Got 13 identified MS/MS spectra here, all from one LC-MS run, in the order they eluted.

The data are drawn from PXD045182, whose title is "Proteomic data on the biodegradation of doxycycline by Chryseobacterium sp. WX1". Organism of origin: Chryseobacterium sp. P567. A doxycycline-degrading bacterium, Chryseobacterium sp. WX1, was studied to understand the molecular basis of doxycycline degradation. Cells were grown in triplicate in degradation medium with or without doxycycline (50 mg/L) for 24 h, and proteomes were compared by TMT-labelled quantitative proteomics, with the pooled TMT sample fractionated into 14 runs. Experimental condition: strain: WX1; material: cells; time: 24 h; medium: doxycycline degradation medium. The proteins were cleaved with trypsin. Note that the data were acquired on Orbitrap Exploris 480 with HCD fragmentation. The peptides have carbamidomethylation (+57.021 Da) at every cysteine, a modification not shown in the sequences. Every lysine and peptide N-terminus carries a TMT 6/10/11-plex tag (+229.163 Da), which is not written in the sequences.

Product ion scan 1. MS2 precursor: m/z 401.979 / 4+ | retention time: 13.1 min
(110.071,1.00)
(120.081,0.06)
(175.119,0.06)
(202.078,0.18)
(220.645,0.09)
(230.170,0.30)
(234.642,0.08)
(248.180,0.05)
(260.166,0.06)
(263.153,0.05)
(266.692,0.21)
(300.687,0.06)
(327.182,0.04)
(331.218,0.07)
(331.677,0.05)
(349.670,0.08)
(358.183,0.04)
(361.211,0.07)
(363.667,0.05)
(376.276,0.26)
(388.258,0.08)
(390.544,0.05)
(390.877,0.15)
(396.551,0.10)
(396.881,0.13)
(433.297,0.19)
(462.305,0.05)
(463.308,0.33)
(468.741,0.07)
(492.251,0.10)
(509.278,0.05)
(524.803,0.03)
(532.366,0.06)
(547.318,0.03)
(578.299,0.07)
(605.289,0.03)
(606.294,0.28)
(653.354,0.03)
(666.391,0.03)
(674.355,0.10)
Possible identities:
1) THGAGPADHVGK | very strong
Modifications: only the fixed ones | Bond coverage: 8 of 11 | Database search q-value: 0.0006
Fragment matches:
mz,ion
110.071,immonium H
230.170,cleaved tag
234.642,b2^2
263.153,b3^2
327.182,b5^2
331.218,b1
376.276,y1
433.297,y2
468.741,b8^2
532.366,y3
653.354,b5

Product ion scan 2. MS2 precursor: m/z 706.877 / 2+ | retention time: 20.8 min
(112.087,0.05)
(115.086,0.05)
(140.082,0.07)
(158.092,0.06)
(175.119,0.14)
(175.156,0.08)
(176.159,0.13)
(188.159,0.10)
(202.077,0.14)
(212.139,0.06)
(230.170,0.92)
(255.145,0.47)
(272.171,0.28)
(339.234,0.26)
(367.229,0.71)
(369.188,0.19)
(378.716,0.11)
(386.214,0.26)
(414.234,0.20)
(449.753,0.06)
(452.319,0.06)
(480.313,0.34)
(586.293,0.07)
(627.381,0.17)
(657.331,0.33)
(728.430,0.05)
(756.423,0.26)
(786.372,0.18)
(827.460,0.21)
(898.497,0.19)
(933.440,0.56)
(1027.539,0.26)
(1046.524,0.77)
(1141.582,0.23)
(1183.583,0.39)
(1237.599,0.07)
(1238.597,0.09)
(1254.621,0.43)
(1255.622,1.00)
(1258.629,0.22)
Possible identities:
1) HLFEAAENPR | very strong
Modifications: only the fixed ones | Bond coverage: 9 of 9 | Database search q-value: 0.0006
Fragment matches:
mz,ion
112.087,immonium R-NH3
158.092,y1-NH3
175.119,y1
230.170,cleaved tag
255.145,y2-NH3
272.171,y2
339.234,a1
367.229,b1
369.188,y3-NH3
386.214,y3
414.234,b5^2
449.753,b6^2
452.319,a2
480.313,b2
586.293,y5
627.381,b3
657.331,y6
728.430,a4
756.423,b4
786.372,y7
827.460,b5
898.497,b6
933.440,y8
1027.539,b7
1046.524,y9
1141.582,b8

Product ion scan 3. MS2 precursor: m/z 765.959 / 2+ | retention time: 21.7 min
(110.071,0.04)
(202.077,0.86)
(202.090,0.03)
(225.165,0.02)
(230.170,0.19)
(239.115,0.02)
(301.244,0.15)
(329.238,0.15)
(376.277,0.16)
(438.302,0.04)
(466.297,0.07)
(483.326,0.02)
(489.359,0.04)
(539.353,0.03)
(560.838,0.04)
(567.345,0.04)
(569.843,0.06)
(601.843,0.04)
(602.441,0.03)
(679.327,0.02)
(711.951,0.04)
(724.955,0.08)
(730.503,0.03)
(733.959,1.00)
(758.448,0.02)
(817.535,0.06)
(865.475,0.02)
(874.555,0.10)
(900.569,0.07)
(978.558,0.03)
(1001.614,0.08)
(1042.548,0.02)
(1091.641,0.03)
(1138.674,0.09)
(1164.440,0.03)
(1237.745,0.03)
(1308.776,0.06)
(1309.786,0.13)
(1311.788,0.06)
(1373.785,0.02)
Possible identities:
1) VHTM[Oxidation]SQLLK | very strong
Modifications: oxidation on M4 | Bond coverage: 8 of 8 | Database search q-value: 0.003
Fragment matches:
mz,ion
110.071,immonium H
230.170,cleaved tag
301.244,a1
329.238,b1
376.277,y1
438.302,a2
466.297,b2
489.359,y2
539.353,a3
567.345,b3
569.843,y8-CH4SO^2
601.843,y8^2
602.441,y3
730.503,y4
733.959,prec-CH4SO^2
817.535,y5
865.475,b6-CH4SO
900.569,y6-CH4SO
978.558,b7-CH4SO
1001.614,y7-CH4SO
1042.548,b7
1091.641,b8-CH4SO
1138.674,y8-CH4SO

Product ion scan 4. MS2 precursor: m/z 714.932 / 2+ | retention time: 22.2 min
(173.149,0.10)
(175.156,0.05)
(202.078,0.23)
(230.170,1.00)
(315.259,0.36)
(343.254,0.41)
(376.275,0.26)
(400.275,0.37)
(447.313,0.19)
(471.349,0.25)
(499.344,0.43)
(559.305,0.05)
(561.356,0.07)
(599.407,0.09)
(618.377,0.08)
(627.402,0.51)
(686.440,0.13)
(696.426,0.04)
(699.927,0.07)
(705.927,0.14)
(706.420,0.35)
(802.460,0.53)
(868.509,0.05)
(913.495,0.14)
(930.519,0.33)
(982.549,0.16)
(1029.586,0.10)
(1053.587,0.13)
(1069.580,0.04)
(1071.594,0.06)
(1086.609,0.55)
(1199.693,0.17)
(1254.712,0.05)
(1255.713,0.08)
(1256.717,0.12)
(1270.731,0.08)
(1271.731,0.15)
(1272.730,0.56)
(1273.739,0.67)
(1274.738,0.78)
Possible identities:
1) IGVQSPGNAK | very strong
Modifications: only the fixed ones | Bond coverage: 8 of 9 | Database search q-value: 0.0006
Fragment matches:
mz,ion
230.170,cleaved tag
315.259,a1
343.254,b1
376.275,y1
400.275,b2
447.313,y2
471.349,a3
499.344,b3
561.356,y3
599.407,a4
618.377,y4
627.402,b4
696.426,b5-H2O
705.927,prec-H2O^2
706.420,prec-NH3^2
802.460,y6
868.509,b7
913.495,y7-NH3
930.519,y7
982.549,b8
1029.586,y8
1053.587,b9
1069.580,y9-NH3
1086.609,y9

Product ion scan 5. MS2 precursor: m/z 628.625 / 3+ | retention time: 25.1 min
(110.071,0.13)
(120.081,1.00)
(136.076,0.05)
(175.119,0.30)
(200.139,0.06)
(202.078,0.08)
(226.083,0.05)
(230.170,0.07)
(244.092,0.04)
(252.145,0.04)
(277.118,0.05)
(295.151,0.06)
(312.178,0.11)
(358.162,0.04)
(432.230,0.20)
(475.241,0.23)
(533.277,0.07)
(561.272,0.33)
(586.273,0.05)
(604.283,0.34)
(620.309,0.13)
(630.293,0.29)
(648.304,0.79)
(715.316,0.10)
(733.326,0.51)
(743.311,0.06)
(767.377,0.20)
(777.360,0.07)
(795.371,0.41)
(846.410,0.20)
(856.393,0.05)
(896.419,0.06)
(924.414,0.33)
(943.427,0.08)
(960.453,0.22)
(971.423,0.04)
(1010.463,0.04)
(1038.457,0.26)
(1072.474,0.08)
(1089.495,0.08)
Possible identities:
1) SDESFENLEEYHR | very strong
Modifications: only the fixed ones | Bond coverage: 11 of 12 | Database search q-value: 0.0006
Fragment matches:
mz,ion
110.071,immonium H
120.081,immonium F
136.076,immonium Y
175.119,y1
226.083,internal EN-H2O
230.170,cleaved tag
244.092,internal EN
277.118,internal FE
295.151,y2-NH3
312.178,y2
358.162,y5-H2O^2
432.230,b2
475.241,y3
533.277,a3
561.272,b3
586.273,y4-H2O
604.283,y4
620.309,a4
630.293,b4-H2O
648.304,b4
715.316,y5-H2O
733.326,y5
767.377,a5
777.360,b5-H2O
795.371,b5
846.410,y6
896.419,a6
924.414,b6
943.427,y7-NH3
960.453,y7
1010.463,a7
1038.457,b7
1072.474,y8-NH3
1089.495,y8

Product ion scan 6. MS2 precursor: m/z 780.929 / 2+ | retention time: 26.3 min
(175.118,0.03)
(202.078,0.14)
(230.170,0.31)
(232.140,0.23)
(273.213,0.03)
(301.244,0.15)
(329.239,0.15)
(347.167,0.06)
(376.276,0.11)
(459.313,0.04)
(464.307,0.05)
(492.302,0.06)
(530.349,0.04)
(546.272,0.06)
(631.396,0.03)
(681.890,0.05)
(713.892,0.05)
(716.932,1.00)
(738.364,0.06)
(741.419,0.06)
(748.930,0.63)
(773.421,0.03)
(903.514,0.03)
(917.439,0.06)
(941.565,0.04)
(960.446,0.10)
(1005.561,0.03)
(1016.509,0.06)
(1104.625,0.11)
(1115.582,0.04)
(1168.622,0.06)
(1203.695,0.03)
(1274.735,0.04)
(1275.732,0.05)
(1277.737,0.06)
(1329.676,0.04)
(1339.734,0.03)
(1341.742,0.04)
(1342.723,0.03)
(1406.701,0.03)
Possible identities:
1) VYGGM[Oxidation]LTAM[Oxidation]K | strong
Modifications: oxidation on M5 and oxidation on M9 | Bond coverage: 3 of 9 | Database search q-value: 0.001
Fragment matches:
mz,ion
230.170,cleaved tag
301.244,a1
329.239,b1
376.276,y1
459.313,y2-CH4SO
464.307,a2
492.302,b2
530.349,y3-CH4SO
631.396,y4-CH4SO
748.930,prec-CH4SO^2
903.514,b7-CH4SO
1005.561,y8-CH4SO
1168.622,y9-CH4SO

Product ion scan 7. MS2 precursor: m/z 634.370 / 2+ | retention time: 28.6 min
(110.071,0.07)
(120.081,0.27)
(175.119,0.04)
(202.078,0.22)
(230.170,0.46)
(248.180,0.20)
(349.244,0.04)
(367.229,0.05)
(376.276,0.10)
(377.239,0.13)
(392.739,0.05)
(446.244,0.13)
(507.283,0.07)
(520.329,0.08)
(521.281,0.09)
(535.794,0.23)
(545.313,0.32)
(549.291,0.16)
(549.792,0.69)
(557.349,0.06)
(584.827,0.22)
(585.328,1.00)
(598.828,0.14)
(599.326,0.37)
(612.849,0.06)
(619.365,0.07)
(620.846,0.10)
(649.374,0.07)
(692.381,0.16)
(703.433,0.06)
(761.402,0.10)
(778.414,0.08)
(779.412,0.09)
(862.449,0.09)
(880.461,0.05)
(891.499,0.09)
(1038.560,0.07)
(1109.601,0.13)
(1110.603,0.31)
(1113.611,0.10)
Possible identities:
1) FLEEGSK | very strong
Modifications: only the fixed ones | Bond coverage: 5 of 6 | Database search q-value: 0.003
Fragment matches:
mz,ion
120.081,immonium F
230.170,cleaved tag
349.244,a1
376.276,y1
377.239,b1
520.329,y3
619.365,b3
649.374,y4
778.414,y5
891.499,y6

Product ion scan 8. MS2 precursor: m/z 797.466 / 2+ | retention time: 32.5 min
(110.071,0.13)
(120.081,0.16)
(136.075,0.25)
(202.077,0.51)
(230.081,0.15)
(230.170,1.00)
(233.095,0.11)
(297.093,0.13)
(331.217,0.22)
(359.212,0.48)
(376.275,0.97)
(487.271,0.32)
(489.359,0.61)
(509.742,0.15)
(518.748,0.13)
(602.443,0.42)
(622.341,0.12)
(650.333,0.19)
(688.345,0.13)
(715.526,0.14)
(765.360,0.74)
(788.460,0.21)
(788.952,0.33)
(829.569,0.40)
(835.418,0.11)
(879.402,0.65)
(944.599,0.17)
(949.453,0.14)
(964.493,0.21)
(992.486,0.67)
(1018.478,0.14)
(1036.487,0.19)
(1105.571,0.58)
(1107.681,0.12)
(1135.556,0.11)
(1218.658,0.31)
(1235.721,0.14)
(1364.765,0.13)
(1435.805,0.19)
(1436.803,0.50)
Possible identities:
1) EQYDNIIIK | very strong
Modifications: only the fixed ones | Bond coverage: 8 of 8 | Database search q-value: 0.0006
Fragment matches:
mz,ion
136.075,immonium Y
230.170,cleaved tag
331.217,a1
359.212,b1
376.275,y1
487.271,b2
489.359,y2
602.443,y3
622.341,a3
650.333,b3
715.526,y4
765.360,b4
788.460,prec-H2O^2
788.952,prec-NH3^2
829.569,y5
879.402,b5
944.599,y6
964.493,a6
992.486,b6
1105.571,b7
1218.658,b8
1235.721,y8

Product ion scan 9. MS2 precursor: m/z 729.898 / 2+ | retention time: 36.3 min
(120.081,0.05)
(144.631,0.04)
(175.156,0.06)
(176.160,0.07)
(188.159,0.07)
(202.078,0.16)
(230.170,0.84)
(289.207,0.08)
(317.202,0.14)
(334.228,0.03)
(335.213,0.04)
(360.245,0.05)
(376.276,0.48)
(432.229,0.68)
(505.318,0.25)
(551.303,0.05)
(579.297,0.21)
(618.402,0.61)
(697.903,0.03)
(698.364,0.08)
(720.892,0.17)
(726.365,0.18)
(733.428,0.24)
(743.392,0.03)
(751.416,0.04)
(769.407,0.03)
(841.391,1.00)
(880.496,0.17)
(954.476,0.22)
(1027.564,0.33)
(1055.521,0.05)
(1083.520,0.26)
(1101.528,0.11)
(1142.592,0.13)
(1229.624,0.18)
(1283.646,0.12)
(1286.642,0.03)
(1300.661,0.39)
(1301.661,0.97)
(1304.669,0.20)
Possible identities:
1) SDFFDIEK | very strong
Modifications: only the fixed ones | Bond coverage: 7 of 7 | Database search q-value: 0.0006
Fragment matches:
mz,ion
120.081,immonium F
230.170,cleaved tag
289.207,a1
317.202,b1
376.276,y1
432.229,b2
505.318,y2
551.303,a3
579.297,b3
618.402,y3
720.892,prec-H2O^2
726.365,b4
733.428,y4
841.391,b5
880.496,y5
954.476,b6
1027.564,y6
1055.521,a7
1083.520,b7
1142.592,y7

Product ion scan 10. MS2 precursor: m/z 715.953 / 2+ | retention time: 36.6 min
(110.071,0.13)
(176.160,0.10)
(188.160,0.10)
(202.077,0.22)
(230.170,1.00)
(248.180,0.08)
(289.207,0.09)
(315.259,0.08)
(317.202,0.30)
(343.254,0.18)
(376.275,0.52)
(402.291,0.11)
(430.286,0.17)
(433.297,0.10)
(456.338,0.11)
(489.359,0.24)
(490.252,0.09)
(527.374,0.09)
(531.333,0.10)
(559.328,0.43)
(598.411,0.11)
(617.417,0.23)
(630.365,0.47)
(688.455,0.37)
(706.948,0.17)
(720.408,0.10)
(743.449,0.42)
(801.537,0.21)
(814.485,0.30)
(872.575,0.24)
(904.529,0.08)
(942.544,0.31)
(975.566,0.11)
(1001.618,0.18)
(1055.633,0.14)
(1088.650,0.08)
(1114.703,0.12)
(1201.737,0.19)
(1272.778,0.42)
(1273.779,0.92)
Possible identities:
1) SIEALAQLK | very strong
Modifications: only the fixed ones | Bond coverage: 8 of 8 | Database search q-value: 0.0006
Fragment matches:
mz,ion
230.170,cleaved tag
289.207,a1
317.202,b1
376.275,y1
402.291,a2
430.286,b2
489.359,y2
531.333,a3
559.328,b3
617.417,y3
630.365,b4
688.455,y4
706.948,prec-H2O^2
743.449,b5
801.537,y5
814.485,b6
872.575,y6
942.544,b7
1001.618,y7
1055.633,b8
1114.703,y8

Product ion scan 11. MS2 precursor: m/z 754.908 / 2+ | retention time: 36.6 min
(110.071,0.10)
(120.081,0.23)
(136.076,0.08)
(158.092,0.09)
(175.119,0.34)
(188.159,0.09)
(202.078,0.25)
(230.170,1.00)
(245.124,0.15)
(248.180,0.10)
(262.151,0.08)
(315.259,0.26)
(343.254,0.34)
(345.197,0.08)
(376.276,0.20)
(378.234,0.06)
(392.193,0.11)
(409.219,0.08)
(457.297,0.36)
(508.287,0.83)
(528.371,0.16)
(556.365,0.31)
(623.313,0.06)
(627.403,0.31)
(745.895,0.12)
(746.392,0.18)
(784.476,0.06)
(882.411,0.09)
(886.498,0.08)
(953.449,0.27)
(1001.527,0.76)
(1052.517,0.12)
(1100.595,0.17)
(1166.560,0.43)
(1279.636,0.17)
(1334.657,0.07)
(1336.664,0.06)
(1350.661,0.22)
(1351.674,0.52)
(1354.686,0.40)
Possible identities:
1) LNVAQMDVFSR | very strong
Modifications: only the fixed ones | Bond coverage: 9 of 10 | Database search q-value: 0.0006
Fragment matches:
mz,ion
120.081,immonium F
158.092,y1-NH3
175.119,y1
230.170,cleaved tag
245.124,y2-NH3
262.151,y2
315.259,a1
343.254,b1
392.193,y3-NH3
409.219,y3
457.297,b2
508.287,y4
528.371,a3
556.365,b3
623.313,y5
627.403,b4
745.895,prec-H2O^2
746.392,prec-NH3^2
882.411,y7
886.498,b6
953.449,y8
1001.527,b7
1052.517,y9
1100.595,b8
1166.560,y10

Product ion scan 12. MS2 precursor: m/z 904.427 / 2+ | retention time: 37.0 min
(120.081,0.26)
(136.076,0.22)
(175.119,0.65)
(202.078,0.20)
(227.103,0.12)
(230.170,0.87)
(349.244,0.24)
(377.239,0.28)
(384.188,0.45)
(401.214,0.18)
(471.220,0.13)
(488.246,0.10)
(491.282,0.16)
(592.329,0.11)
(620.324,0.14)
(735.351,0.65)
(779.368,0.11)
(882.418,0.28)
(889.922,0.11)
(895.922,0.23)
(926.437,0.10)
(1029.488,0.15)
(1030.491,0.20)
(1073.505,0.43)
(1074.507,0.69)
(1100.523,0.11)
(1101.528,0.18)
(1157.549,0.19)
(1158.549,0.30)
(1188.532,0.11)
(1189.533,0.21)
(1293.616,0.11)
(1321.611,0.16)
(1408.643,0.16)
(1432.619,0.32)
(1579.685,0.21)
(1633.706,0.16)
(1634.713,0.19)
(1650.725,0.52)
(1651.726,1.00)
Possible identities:
1) FNEDFFAGYSPER | very strong
Modifications: only the fixed ones | Bond coverage: 11 of 12 | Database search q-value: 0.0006
Fragment matches:
mz,ion
120.081,immonium F
136.076,immonium Y
175.119,y1
227.103,internal PE
230.170,cleaved tag
349.244,a1
377.239,b1
384.188,y3-NH3
401.214,y3
471.220,y4-NH3
488.246,y4
491.282,b2
592.329,a3
620.324,b3
735.351,b4
779.368,y7
882.418,b5
895.922,prec-NH3^2
926.437,y8
1029.488,b6
1073.505,y9
1100.523,b7
1157.549,b8
1188.532,y10

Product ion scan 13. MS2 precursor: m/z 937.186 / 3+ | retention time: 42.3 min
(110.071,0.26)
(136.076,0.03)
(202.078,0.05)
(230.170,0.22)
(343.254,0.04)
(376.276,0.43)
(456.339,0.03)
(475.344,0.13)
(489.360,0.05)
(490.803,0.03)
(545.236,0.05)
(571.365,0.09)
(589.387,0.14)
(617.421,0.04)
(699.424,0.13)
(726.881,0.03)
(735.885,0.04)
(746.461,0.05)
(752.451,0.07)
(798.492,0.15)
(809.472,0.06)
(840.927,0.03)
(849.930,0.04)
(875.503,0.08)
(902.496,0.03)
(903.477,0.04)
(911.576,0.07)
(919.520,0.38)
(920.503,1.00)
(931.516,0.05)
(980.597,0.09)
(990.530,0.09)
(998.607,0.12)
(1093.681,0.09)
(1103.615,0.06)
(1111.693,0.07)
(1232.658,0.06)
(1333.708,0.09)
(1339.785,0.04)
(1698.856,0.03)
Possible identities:
1) LLDQVISLPMHTELDEEQLK | very strong
Modifications: only the fixed ones | Bond coverage: 18 of 19 | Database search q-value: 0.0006
Fragment matches:
mz,ion
110.071,immonium H
230.170,cleaved tag
343.254,b1
376.276,y1
456.339,b2
489.360,y2
571.365,b3
617.421,y3
699.424,b4
726.881,y10-H2O^2
735.885,y10^2
746.461,y4
798.492,b5
840.927,y12-H2O^2
849.930,y12^2
875.503,y5
911.576,b6
931.516,prec-NH3^3
980.597,b7-H2O
990.530,y6
998.607,b7
1093.681,b8-H2O
1103.615,y7
1111.693,b8
1232.658,y8
1333.708,y9
1339.785,b10
1698.856,y12